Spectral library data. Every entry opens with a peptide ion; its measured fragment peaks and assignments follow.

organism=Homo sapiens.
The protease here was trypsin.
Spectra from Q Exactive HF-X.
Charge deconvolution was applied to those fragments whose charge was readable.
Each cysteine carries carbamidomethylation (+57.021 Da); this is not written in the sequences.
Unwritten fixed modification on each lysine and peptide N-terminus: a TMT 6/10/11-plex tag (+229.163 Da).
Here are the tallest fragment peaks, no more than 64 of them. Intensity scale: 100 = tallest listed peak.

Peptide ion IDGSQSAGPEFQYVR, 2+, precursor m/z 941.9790
120.081 3 immonium F
136.076 2 immonium Y
155.082 1 int GP
158.093 2 y1-NH3
175.119 16 y1
176.160 4
188.160 4
227.103 5 int PE
230.170 36 cleaved tag
235.144 2 int YV-CO
248.181 3
257.161 3 y2-NH3
263.137 2 int YV
274.187 2 y2
276.135 3 int FQ
284.124 4 int GPE
315.260 12 a1
343.255 11 b1
374.171 2 int PEF
376.276 1
386.297 1
420.224 3 y3-NH3
437.251 3 y3
458.282 25 b2
502.230 3 int PEFQ
515.303 4 b3
565.310 2 y4
574.341 3 a4
602.335 5 b4
702.399 3 a5
712.379 11 y5
730.394 8 b5
789.431 2 a6
799.416 1 b6-H2O
817.426 8 b6
860.470 3 a7
870.453 2 b7-H2O
878.446 2
888.463 11 b7
933.477 4
938.475 1 y7
939.477 2
945.485 14 b8
995.497 3 y8
996.500 4
1066.533 6 y9
1143.587 2 a10
1153.564 9 y10
1171.581 8 b10
1263.617 2 y11-H2O
1281.624 3 y11
1318.647 3 b11
1368.658 3 y12
1425.677 28 y13
1446.708 2 b12
1524.681 1
1540.704 15 y14
1654.791 4
1706.814 3
1708.810 6
1725.827 45
1853.945 2
1866.934 4
1883.956 100
Chance of being right: 99%

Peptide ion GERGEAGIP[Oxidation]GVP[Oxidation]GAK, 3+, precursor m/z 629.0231
102.055 1 immonium E
110.071 6
136.076 3
143.082 4 int P[Oxidation]G-CO
171.077 23 int P[Oxidation]G
175.119 2
176.160 1
188.159 2
213.394 2
218.150 1
230.170 20 cleaved tag
242.113 1 int P[Oxidation]GA
242.150 5 int AGI
248.181 13
270.145 5 int P[Oxidation]GV
365.706 1
376.276 16 y1
415.227 2 b6 2+
423.238 1
447.313 9 y2
459.254 6
461.257 4
480.751 1
489.360 2
504.335 17 y3
564.356 2
602.666 1
615.348 1
617.383 100 y4
715.450 1
716.451 2 y5
741.373 3 b5-NH3
758.400 4 b5
762.395 1
773.475 3 y6
812.415 3 b6-NH3
858.463 4 a7
869.432 8 b7-NH3
886.459 23 b7
886.521 11 y7
954.523 2
971.548 50 a8
982.515 4 b8-NH3
999.543 20 b8
1050.593 2
1084.559 2
1084.599 1 a9
1100.564 2
1101.602 1
1112.591 7 b9
1141.618 7 a10
1152.587 4 b10-NH3
1169.612 50 b10
1172.667 3
1200.660 5
1240.686 37 a11
1268.680 14 b11
1633.900 5
1665.881 3
1676.941 2
1704.940 11
1727.930 17
1822.006 9
1885.052 28 precursor
Chance of being right: 90%